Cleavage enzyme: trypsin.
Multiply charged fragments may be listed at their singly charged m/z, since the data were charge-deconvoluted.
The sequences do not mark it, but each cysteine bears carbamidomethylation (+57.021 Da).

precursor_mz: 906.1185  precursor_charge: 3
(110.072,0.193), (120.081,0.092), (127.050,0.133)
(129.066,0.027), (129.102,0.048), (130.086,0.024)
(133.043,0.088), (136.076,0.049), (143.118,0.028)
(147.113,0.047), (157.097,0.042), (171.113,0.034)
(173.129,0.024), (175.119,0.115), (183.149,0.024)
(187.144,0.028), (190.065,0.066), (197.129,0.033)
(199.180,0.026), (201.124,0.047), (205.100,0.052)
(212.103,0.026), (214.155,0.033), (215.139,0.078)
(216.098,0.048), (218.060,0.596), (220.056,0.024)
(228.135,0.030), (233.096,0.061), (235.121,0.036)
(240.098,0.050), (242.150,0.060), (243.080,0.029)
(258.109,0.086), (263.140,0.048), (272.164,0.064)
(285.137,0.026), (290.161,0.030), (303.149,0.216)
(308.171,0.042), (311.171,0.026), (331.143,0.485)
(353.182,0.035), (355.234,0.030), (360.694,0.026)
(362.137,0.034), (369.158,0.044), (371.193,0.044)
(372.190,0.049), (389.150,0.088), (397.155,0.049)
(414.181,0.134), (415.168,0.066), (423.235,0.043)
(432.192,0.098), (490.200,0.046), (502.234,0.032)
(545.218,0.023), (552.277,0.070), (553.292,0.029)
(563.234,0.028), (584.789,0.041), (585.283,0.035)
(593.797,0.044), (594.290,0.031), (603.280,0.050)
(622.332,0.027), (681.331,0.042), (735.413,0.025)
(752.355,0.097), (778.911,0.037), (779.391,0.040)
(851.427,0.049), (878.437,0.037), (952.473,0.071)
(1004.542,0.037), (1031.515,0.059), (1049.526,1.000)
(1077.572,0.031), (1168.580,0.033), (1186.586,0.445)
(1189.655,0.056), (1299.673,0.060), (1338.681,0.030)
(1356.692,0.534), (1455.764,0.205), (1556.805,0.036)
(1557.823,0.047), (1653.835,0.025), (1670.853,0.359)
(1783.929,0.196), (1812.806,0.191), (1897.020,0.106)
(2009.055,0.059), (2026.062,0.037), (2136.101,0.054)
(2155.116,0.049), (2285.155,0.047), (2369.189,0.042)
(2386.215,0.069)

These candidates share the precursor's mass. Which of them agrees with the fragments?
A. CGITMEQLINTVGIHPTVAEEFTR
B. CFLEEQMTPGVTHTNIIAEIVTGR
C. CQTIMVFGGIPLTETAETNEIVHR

A - CGITMEQLINTVGIHPTVAEEFTR. How many b and y ions match? 24 for A, 1 for B and 1 for C.

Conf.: 99%
Peak identities:
y1: 175.119
y3: 423.235
y4: 552.277
y6: 752.355
y7: 851.427
y8: 952.473
y9: 1049.526
y10: 1186.586
y10 2+: 593.797
y11: 1299.673
y12: 1356.692
y13: 1455.764
y14: 1556.805
y14 2+: 778.911
y15: 1670.853
y16: 1783.929
y17: 1897.020
y19 2+: 1077.572
y20: 2285.155
y21: 2386.215
b2: 218.060
b3: 331.143
b4: 432.192
b5: 563.234
y9-H2O: 1031.515
y10-H2O: 1168.580
y10-H2O 2+: 584.789
y10-NH3 2+: 585.283
y12-H2O: 1338.681
y15-NH3: 1653.835
y18-NH3 2+: 1004.542
y19-H2O: 2136.101
y21-NH3: 2369.189
b4-H2O: 414.181
b5-H2O: 545.218
a1: 133.043
a2: 190.065
a3: 303.149
int(VG-CO): 129.102
int(GI-CO): 143.118
int(VG): 157.097
int(GI): 171.113
int(TV-CO): 173.129
int(IT-CO): 187.144
int(IT-H2O): 197.129
int(TV): 201.124
int(TM-CO): 205.100
int(QL-CO): 214.155
int(IT): 215.139
int(NT): 216.098
int(IN): 228.135
int(TM): 233.096
int(HP): 235.121
int(EQ-H2O): 240.098
int(QL): 242.150
int(EQ): 258.109
int(GIH): 308.171
int(EQL-H2O): 353.182
int(QLI): 355.234
int(TME): 362.137
int(EQL): 371.193
int(NTVG): 372.190
int(MEQ): 389.150
int(TMEQ): 490.200
int(MEQL): 502.234
H immonium: 110.072
F immonium: 120.081